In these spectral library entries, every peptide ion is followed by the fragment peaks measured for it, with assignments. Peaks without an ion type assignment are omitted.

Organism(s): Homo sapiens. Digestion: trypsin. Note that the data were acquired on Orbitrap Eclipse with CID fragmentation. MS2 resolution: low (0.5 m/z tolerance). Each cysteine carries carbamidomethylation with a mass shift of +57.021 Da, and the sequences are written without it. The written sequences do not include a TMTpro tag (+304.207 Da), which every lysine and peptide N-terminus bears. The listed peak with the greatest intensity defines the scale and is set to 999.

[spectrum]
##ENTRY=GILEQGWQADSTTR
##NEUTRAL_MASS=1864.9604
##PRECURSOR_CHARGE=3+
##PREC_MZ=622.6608
ProductMz	Relative intensity	ion
377.19	111	y3
464.18	200	y4
475.23	118	b2
482.86	252	y8++
511.36	177	y9++
544.87	973	b7++
566.41	120	y10-H2O++
575.38	245	y10++
579.24	533	y5
580.26	114	y5 iso1
588.31	287	b3
589.38	105	b3 iso1
608.92	338	b8++
644.49	999	b9++
650.26	705	y6
651.24	227	y6 iso1
701.99	186	b10++
717.42	267	b4
745.55	239	b11++
778.27	626	y7
779.30	185	y7 iso1
787.00	150	b12-H2O++
837.55	172	b13-H2O++
845.45	213	b5
902.46	467	b6
903.44	258	b6 iso1
964.39	130	y8
1021.40	158	y9
1088.54	106	b7
Est. probability: 99%